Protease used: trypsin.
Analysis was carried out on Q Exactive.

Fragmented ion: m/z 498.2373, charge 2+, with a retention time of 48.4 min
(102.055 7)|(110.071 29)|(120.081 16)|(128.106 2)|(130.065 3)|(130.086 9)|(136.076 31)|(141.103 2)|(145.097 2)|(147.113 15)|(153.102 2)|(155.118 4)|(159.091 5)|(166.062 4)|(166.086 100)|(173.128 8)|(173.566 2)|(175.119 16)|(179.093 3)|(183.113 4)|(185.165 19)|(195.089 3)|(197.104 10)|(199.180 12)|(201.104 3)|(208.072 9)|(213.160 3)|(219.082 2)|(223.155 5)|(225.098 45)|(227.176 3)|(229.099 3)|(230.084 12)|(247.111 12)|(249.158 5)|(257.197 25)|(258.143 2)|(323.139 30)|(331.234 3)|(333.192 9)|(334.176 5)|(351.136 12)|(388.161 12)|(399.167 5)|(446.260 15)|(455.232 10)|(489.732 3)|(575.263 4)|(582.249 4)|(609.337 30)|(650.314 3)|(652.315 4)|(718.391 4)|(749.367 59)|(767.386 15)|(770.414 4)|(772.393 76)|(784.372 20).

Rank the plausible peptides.
VM(+15.99)PMSTWK
Posterior probability: 95%

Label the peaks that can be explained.
- 130.086: y1-NH3
- 147.113: y1
- 159.091: imm(W)
- 183.113: b2-CH4SO
- 229.099: b2-H2O
- 247.111: b2
- 333.192: y2
- 652.315: y5
- 749.367: y6

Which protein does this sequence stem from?
Dynein heavy chain at 62B (Dhc62B, Q7KVA7), residues 271 to 278.

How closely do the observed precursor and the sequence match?
With a calculated m/z of 498.2381, the error comes to -1.6 ppm.

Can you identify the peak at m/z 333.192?
That's y2 at m/z 333.192, in other words the last 2 residues (WK), charge 1+.